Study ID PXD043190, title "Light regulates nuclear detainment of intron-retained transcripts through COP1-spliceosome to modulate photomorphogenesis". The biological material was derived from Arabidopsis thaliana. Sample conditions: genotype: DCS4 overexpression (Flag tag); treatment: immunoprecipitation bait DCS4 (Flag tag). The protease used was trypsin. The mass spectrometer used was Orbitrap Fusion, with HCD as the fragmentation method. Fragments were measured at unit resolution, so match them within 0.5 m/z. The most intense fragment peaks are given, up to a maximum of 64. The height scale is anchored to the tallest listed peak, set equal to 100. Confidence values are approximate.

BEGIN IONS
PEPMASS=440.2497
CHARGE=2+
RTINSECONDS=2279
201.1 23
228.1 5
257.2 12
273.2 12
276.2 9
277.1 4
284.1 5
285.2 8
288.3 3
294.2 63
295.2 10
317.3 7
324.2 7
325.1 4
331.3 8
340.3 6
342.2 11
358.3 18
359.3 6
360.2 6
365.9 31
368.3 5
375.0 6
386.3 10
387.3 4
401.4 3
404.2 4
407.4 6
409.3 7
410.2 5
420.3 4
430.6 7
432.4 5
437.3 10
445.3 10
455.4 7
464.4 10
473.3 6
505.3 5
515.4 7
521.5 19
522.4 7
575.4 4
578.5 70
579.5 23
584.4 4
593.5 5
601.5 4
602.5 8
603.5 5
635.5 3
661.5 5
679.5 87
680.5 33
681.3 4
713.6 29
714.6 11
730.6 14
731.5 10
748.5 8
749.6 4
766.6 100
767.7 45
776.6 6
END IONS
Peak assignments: y8 (766.6); y7 (679.5); y6 (578.5); y2 (294.2); y8 iso1 (767.7); y7 iso1 (680.5); y6 iso1 (579.5); b2 (201.1); y5 (521.5); y4 (464.4); y2-H2O (276.2); y8-H2O (748.5); b6-H2O (455.4); y5 iso1 (522.4); y3 (407.4); b6 (473.3); y7-H2O (661.5)
Interpretation: LSTGGGIFK
Conf.: 99%
Mass error: -1.5 ppm
Bond coverage: 7 of 8
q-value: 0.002